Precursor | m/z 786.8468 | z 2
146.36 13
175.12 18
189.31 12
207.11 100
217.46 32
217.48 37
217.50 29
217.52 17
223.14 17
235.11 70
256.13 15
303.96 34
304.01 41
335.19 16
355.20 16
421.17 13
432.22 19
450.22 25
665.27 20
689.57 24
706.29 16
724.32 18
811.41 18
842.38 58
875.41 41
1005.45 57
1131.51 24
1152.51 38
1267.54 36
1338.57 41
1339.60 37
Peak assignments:
335.19 y3 +STK
450.22 y4 +D
842.38 y7 +TQY
1005.45 y8 +Y
1152.51 y9 +F
1267.54 y10 +D
1338.57 y11 +A
235.11 b2 +AY
421.17 b4 +AD
724.32 y6-NH3
207.11 a2
Proposed sequence: AYADFYTQYDSTK (0.99)
Modifications: none; Chemical formula: C72H97N15O25; Calculated mass: 1571.6780 Da; Explained intensity: 50%; Bond coverage: 7 of 12; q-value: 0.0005; Organism: Danio rerio

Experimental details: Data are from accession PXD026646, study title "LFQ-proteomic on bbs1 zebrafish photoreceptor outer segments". Species: Danio rerio. Cleavage enzyme: trypsin. Instrument: Q Exactive HF, HCD.